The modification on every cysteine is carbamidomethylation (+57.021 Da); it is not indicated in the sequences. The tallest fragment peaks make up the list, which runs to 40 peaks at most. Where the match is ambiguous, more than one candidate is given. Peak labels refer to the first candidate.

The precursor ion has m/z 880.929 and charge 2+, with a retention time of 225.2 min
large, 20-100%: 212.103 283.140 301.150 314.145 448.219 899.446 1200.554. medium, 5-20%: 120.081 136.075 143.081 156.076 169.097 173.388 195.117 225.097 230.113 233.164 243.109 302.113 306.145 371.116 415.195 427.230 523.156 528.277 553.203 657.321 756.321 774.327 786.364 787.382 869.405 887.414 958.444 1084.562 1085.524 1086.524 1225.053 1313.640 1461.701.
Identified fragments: 120.081 imm. F | 143.081 b_1 | 156.076 y_1 | 212.103 b_2-H2O | 225.097 y_2-H2O | 230.113 b_2 | 243.109 y_2 | 283.140 b_3-H2O | 301.150 b_3 | 302.113 internal DW | 306.145 internal SAF | 314.145 y_3 | 415.195 internal IDW | 427.230 y_4 | 448.219 b_4 | 528.277 y_5 | 657.321 y_6 | 786.364 y_7 | 899.446 y_8 | 1085.524 y_9 | 1086.524 b_9-H2O | 1200.554 y_10 | 1313.640 y_11
Assignment: [Carbamyl]-VSAFIDWIEETIASH
Confidence in the match: 90%
Chemical formula: C80H117N19O26; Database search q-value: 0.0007; Order not shown by the fragments: none

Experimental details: Peptides were produced with trypsin as the protease. MS/MS on Orbitrap Fusion, fragmentation by HCD.